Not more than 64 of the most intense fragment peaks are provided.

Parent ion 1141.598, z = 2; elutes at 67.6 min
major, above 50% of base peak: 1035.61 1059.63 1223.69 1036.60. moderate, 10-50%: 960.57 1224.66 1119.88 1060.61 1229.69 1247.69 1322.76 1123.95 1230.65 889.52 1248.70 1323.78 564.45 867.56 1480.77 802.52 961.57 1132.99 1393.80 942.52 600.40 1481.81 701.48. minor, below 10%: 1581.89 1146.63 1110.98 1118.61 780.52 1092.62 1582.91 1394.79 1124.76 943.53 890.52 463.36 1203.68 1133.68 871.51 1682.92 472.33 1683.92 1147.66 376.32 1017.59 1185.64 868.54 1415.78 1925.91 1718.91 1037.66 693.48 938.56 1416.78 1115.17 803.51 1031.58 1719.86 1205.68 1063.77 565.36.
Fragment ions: 1035.61 [y(8)] | 1059.63 [b(8)] | 1223.69 [y(10)] | 1036.60 [y(8) iso1] | 960.57 [b(7)] | 1224.66 [y(10) iso1] | 1060.61 [b(8) iso1] | 1229.69 [b(10)-18] | 1247.69 [b(10)] | 1322.76 [y(11)] | 889.52 [b(6)] | 1248.70 [b(10) iso1] | 1323.78 [y(11) iso1] | 564.45 [y(3)] | 867.56 [y(6)] | 1480.77 [y(13)] | 802.52 [b(5)] | 961.57 [b(7) iso1] | 1132.99 [parent-18(2+)] | 1393.80 [y(12)] | 942.52 [b(7)-18] | 600.40 [b(3)] | 1481.81 [y(13) iso1] | 701.48 [b(4)] | 1581.89 [y(14)] | 1146.63 [b(9)] | 1118.61 [y(9)-18] | 780.52 [y(5)] | 1582.91 [y(14) iso1] | 1394.79 [y(12) iso1] | 890.52 [b(6) iso1] | 463.36 [y(2)] | 871.51 [b(6)-18] | 1682.92 [y(15)] | 472.33 [b(2)] | 1683.92 [y(15) iso1] | 1147.66 [b(9) iso1] | 376.32 [y(1)] | 1017.59 [y(8)-18] | 868.54 [y(6) iso1] | 1415.78 [b(12)] | 1718.91 [b(15)] | 693.48 [y(4)] | 938.56 [y(7)] | 1416.78 [b(12) iso1] | 803.51 [b(5) iso1] | 1031.58 [a(8)] | 1719.86 [b(15) iso1] | 1205.68 [y(10)-18] | 565.36 [y(3) iso1]
Best hit: [+229.1629]-QNQTTSAVSTPASSETSK[+229.1629]
Conf.: secure, 99%
Mods: a TMT 6/10/11-plex tag on the N-terminus and a TMT 6/10/11-plex tag on K18
Chemical formula: C88[13C]8H162N24[15N]2O37
Explained intensity: 85%
Backbone bonds with an ion: 16 of 17
From protein: E3 SUMO-protein ligase RanBP2 (RANBP2, P49792)
Species: Homo sapiens
Order taken from the database: Q1-N2

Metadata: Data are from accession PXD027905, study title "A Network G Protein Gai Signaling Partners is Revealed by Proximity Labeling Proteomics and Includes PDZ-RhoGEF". Taxonomy: Homo sapiens. The peptides result from digestion with trypsin. The instrument in this experiment was Orbitrap Fusion; ions were fragmented by CID. The fragment scans are low resolution (about ±0.5 m/z).